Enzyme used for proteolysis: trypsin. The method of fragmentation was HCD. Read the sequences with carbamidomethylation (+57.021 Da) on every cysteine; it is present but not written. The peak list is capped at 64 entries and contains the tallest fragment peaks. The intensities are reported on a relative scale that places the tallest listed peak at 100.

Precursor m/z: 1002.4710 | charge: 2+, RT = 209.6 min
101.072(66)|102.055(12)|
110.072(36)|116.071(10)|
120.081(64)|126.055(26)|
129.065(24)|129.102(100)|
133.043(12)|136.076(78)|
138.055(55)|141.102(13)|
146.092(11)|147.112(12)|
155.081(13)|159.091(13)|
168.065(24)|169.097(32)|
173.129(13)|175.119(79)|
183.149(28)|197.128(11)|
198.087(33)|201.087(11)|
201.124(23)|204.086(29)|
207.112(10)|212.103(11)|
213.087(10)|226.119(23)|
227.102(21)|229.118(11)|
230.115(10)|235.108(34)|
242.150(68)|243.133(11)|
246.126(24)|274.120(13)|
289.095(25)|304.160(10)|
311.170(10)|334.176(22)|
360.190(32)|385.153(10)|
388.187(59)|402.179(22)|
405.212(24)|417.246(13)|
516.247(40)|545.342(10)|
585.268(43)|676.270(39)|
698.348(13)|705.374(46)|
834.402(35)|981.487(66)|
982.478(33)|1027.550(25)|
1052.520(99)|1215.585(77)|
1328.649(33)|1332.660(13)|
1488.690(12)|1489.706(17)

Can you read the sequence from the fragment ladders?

The neutral mass of the precursor (m/z 1002.4710, 2+) is 2002.927 Da.

Reading the y ions from the C-terminus, with water plus a proton (19.018) as the start:
y1 175.119: +156.101 = R
y2 304.160: +129.041 = E
y3 417.246: +113.086 = L/I
y4 545.342: +128.096 = K
y5 705.374: +160.032 = C(+57.02)
y6 834.402: +129.028 = E
y7 981.487: +147.085 = F
y8 1052.520: +71.033 = A
y9 1215.585: +163.065 = Y
y11 1488.690: +273.105 = tentatively C(+57.02) + L/I, or S + W, order unknown
MH+ minus the last y ion: 515.24 = a stretch that the mass alone does not identify

From a start of one proton (1.007), the b ions read from the N-terminal end:
b(n) 388.187: +387.180 = a stretch that the mass alone does not identify
b(n) 516.247: +128.060 = Q
b(n) 676.270: +160.023 = C(+57.02)

Between the cleavages of b 676.270 and y 1215.585, by the precursor mass: 113.09 = L/I

Putting the steps together: [387.180]QCLYAFECKLER. This is not a full sequence. Each L may be isoleucine.

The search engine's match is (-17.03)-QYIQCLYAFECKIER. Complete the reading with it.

Gap 387.180 -> (-17.03)-QYI (387.179)
Peptide mass: 2002.928 Da (calculated).

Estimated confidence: very strong, 99%
Interpreted peaks:
- 101.07: imm Q
- 102.06: imm E
- 120.08: imm F
- 133.04: imm C(cam)
- 136.08: imm Y
- 175.12: y1
- 207.11: int YA-CO
- 235.11: int YA
- 242.15: int IQ
- 243.13: int IE
- 246.13: int CL-CO
- 274.12: int CL
- 289.10: int QC
- 304.16: y2
- 360.19: a3
- 388.19: b3
- 402.18: int IQC
- 405.21: int YIQ
- 417.25: y3
- 516.25: b4
- 545.34: y4
- 676.27: b5
- 705.37: y5
- 834.40: y6
- 981.49: y7
- 1052.52: y8
- 1215.59: y9
- 1328.65: y10
- 1488.69: y11
- 1489.71: y11 M+1